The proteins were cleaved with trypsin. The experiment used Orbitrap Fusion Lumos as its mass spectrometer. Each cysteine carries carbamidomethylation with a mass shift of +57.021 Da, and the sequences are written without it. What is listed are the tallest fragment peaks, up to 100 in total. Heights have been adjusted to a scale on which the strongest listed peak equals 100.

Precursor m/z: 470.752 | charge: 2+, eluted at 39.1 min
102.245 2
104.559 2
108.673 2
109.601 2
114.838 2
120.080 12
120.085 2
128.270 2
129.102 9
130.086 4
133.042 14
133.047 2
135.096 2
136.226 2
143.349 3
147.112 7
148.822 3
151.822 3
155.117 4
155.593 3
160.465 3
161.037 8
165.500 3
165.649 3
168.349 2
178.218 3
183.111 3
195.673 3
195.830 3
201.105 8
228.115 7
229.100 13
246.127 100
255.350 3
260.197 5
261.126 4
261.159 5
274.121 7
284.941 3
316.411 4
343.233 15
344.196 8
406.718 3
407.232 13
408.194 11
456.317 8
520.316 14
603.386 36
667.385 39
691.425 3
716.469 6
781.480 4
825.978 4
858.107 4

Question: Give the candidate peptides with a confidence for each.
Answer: CIFLM[Oxidation]LK
Estimated probability: 99%

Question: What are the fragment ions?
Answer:
147.112 y1
260.197 y2
407.232 y3
520.316 y4
667.385 y5
274.121 b2
129.102 y1-H2O
130.086 y1-NH3
343.233 y3-CH4SO
456.317 y4-CH4SO
603.386 y5-CH4SO
716.469 y6-CH4SO
133.042 a1
246.127 a2
261.126 internal LM[Oxidation]
261.159 internal IF
408.194 internal FLM[Oxidation]
120.080 imm. F